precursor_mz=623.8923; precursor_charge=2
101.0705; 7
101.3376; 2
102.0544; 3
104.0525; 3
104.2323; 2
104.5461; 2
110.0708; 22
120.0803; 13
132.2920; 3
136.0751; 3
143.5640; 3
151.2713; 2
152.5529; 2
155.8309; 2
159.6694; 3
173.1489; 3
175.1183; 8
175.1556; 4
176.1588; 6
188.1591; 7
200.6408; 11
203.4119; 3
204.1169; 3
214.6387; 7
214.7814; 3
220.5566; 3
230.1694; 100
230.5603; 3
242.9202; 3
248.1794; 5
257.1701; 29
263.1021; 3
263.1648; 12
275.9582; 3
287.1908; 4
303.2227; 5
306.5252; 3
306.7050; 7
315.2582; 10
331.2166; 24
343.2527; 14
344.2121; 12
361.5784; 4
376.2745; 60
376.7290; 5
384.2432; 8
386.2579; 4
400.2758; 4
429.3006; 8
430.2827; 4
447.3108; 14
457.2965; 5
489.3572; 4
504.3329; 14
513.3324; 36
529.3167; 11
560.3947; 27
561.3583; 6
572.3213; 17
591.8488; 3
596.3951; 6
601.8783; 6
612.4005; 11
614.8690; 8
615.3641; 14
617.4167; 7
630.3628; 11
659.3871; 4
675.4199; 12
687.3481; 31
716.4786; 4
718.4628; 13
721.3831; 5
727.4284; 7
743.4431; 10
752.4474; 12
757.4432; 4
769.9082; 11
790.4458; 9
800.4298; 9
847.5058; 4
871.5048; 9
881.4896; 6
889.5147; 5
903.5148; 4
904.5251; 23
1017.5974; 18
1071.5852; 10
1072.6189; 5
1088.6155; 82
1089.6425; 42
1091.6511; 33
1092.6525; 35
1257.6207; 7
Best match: (+229.16)-LGETLQK(+229.16)
ID confidence: firm, 99%
Modifications: a TMT 6/10/11-plex tag on the N-terminus and a TMT 6/10/11-plex tag on K7; Theoretical neutral mass: 1245.7698 Da; Precursor error: +0.2 ppm; Matched intensity: 28%; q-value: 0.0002; Protein match: protein-ribulosamine 3-kinase (FN3KRP, A0ABI7WIG1); Position in protein: 117-123; Organism: Felis catus; Neutral mass: 1245.770 Da; Order not fixed by the main ion series: none
Ion assignments: Imm-Q 101.0705 | Imm-E 102.0544 | tag ion 230.1694 | a1 315.2582 | b1 343.2527 | y1 376.2745 | b2 400.2758 | y2 504.3329 | b3 529.3167 | y3 617.4167 | b4 630.3628 | y4 718.4628 | b5 743.4431 | y5 847.5058 | b6 871.5048 | y6 904.5251

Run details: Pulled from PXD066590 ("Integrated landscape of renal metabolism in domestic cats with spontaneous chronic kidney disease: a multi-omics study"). Taxon: Felis catus. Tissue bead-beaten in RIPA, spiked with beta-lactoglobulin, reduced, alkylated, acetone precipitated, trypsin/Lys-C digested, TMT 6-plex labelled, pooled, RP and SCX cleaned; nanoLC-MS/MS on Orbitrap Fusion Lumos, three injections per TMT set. Sample conditions: material: kidney cortex. Cleavage enzyme: trypsin. The mass spectrometer used for acquisition was Orbitrap Fusion Lumos.